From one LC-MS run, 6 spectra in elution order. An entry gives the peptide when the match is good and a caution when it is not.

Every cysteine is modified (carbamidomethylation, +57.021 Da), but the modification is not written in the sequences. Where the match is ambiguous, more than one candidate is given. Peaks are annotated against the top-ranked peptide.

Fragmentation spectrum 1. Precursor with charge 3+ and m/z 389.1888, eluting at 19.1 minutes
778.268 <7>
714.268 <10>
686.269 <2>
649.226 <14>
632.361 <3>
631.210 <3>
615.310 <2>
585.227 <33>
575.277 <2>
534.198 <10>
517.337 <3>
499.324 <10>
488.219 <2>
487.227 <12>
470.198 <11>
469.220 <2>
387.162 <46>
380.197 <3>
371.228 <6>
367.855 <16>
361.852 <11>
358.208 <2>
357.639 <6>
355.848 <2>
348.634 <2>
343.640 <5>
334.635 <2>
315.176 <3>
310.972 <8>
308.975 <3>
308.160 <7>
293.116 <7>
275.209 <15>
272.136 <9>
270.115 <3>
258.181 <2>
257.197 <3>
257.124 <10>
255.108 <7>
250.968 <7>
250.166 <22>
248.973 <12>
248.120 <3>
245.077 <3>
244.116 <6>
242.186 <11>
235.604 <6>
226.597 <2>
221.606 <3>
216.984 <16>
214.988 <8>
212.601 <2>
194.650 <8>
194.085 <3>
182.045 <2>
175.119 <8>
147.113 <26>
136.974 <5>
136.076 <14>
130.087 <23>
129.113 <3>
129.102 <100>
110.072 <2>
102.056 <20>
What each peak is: y1 +K (147.113); y2 +K (275.209); y3^2 +L (194.650); y4 +E (517.337); y5 +D (632.361); b2 +DR (272.136); b3 +D (387.162); b3^2 (194.085); b4 +M[+15.9949] (534.198); b5 +D (649.226); b6 +E (778.268); y1-H2O (129.102); y1-NH3 (130.087); y2-H2O (257.197); y2-NH3 (258.181); y4-H2O (499.324); y4-H2O^2 (250.166); b2-NH3 (255.108); b4-CH4SO (470.198); b5-CH4SO (585.227); b5-H2O (631.210); b6-CH4SO (714.268); p-CH4SO^3 (367.855); internal ELK (371.228); immonium E (102.056); immonium R (129.113)
Potential peptides: {"DRDM[+15.9949]DELKK": "99%"}
Theoretical neutral mass: 1164.5445 Da | Mass error: +0.1 ppm | From protein: Sodium/potassium-transporting ATPase subunit alpha-1 (ATP1A1, P05023) | Taxon: Homo sapiens | Residues the ladder does not order: D1-R2

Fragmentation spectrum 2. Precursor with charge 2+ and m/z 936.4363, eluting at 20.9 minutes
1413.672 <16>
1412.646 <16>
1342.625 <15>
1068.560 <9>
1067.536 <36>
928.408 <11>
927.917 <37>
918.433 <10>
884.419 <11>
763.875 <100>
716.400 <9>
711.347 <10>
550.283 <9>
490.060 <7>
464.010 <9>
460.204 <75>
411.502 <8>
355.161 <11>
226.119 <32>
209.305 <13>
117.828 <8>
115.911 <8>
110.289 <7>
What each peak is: y4 (460.204); y6 +KK (716.400); y13^2 (763.875); b12 (1412.646); y9-NH3^2 (550.283); p-NH3^2 (927.917); internal PQ (226.119); internal PQE (355.161)
Potential peptides: {"ETDPSPEERDKKPQES": "60%", "another sequence or form": "40%"}

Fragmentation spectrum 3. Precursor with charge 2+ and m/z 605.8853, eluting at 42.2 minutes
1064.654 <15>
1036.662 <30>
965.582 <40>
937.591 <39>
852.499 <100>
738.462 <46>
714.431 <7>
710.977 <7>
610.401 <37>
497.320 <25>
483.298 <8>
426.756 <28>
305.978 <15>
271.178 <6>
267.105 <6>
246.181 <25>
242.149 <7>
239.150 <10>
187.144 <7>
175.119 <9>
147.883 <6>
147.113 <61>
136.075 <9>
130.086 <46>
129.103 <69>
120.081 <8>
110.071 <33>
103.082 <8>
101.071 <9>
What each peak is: y1 +K (147.113); y2 +V (246.181); b5 (497.320); b6 +L (610.401); b7 +Q (738.462); b8 +N (852.499); b8^2 (426.756); b9 +L (965.582); b9^2 (483.298); b10 +V (1064.654); y1-H2O (129.103); y1-NH3 (130.086); b2-NH3 (239.150); a9 (937.591); a10 (1036.662); internal LQ (242.149); immonium Q (101.071)
Potential peptides: {"VRVAALQNLVK": "99%"}
Theoretical neutral mass: 1209.7557 Da | Mass error: +0.3 ppm | From protein: Importin subunit beta-1 (KPNB1, Q14974) | Taxon: Homo sapiens | Residues the ladder does not order: V1-A5

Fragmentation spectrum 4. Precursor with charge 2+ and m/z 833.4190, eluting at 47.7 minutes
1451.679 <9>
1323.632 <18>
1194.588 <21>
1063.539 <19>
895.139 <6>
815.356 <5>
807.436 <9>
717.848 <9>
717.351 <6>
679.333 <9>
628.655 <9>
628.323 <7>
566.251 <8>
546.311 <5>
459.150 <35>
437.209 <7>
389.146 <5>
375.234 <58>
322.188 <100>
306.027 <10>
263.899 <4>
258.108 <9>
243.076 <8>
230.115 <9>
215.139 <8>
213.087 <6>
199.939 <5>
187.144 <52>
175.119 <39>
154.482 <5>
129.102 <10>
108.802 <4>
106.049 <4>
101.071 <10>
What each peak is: y1 +R (175.119); y2 +F (322.188); y3 +D (437.209); y4 +E (566.251); y5 +L (679.333); y6 +K (807.436); y8 +QQ (1063.539); y9 +M (1194.588); y10 +E (1323.632); y11 +Q (1451.679); b2 +TI (215.139); y11-H2O^2 (717.351); y11-NH3^2 (717.848); a2 (187.144); internal QE-CO (230.115); internal QE (258.108); internal QEM (389.146); immonium Q (101.071)
Potential peptides: {"TIQEMQQKLEDFR": "99%"}
Theoretical neutral mass: 1664.8192 Da | Mass error: +2.5 ppm | From protein: Alpha-actinin-4 (ACTN4, O43707) | Taxon: Homo sapiens | Residues the ladder does not order: T1-I2

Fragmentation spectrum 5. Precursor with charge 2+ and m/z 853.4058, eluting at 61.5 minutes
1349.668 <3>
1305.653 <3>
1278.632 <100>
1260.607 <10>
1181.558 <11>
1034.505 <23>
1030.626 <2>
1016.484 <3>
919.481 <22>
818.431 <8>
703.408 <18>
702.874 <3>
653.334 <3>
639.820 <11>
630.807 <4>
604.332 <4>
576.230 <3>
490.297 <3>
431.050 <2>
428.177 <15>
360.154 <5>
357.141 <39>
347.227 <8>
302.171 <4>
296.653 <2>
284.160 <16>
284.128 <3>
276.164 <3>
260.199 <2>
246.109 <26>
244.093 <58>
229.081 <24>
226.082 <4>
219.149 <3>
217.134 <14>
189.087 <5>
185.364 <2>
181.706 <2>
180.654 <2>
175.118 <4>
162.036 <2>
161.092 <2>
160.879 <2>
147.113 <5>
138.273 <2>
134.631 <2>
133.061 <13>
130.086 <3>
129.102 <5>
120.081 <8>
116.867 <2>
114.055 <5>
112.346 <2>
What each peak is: y1 +R (175.118); y2 +T (276.164); y4 +TL (490.297); y5 +N (604.332); y6 +V (703.408); y7 +D (818.431); y8 +T (919.481); y9 +D (1034.505); y11 +PF (1278.632); y11^2 (639.820); y12 +A (1349.668); b1 +[+42.0106]-A (114.055); b2 +D (229.081); b3 +Q (357.141); b4 +A (428.177); y11-H2O (1260.607); y11-H2O^2 (630.807); internal DQ (244.093); internal PFD (360.154); internal PFDTD (576.230); immonium F (120.081)
Potential peptides: {"[+42.0106]-ADQAPFDTDVNTLTR": "99%"}
Theoretical neutral mass: 1704.7955 Da | Mass error: +0.9 ppm | From protein: Fructose-1,6-bisphosphatase 1 (FBP1, P09467) | Taxon: Homo sapiens | Residues the ladder does not order: P5-F6, T12-L13

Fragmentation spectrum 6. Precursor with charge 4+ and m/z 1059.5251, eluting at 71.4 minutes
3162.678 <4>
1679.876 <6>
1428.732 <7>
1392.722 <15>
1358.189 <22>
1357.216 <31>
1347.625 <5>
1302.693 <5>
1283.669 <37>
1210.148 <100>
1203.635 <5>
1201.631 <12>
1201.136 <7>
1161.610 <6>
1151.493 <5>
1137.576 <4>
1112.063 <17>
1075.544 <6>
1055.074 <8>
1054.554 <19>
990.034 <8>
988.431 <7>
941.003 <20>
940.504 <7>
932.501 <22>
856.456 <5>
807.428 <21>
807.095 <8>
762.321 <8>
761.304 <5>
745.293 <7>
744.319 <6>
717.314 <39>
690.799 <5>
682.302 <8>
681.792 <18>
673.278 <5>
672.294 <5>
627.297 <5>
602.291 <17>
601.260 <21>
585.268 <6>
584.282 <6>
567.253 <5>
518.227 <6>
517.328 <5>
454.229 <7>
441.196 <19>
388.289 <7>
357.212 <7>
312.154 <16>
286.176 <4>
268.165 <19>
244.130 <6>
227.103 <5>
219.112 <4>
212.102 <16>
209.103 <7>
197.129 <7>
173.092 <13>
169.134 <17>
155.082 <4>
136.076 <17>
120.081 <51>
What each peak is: y3 +KLK (388.289); y4 +E (517.328); y10 (1203.635); y11 +V (1302.693); y14 +TYL (1679.876); y16^2 +SI (940.504); y17^2 +V (990.034); y18^2 +E (1054.554); y19^2 +D (1112.063); y20^2 +V (1161.610); y21^2 +P (1210.148); y21^3 (807.095); y22^2 +F (1283.669); y23^2 +F (1357.216); y24^2 +A (1392.722); b2 +AT (173.092); b3 +I (286.176); b4 +A (357.212); b6 +NM (602.291); b7 +C (762.321); b9 +PE (988.431); b10 +Y (1151.493); y21-H2O^2 (1201.136); y21-NH3^2 (1201.631); b2-H2O (155.082); b3-H2O (268.165); b5-NH3 (454.229); b6-H2O (584.282); b6-NH3 (585.268); b7-H2O (744.319); b7-NH3 (745.293); internal PV-CO (169.134); internal PV (197.129); internal AF (219.112); internal PE (227.103); internal ATA (244.130); internal PVD (312.154); internal PVDE (441.196); internal PEYGA (518.227); internal PVDEVS (627.297); immonium F (120.081); immonium Y (136.076); y21^3+i (807.428)
Potential peptides: {"ATIANMCPEYGATAAFFPVDEVSITYLVQTGRDEEKLK": "99%"}
Theoretical neutral mass: 4234.0602 Da | Mass error: +2.6 ppm | From protein: Cytoplasmic aconitate hydratase (ACO1, P21399) | Taxon: Homo sapiens | Residues the ladder does not order: A1-T2, N5-M6, P8-E9, G11-A14, S23-I24, T25-L27, Q29-E34, K36-K38

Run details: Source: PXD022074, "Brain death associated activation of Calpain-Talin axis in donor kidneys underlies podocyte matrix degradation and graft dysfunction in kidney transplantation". Taxon: Homo sapiens. Digestion of the proteins employed trypsin. Run on Q Exactive HF.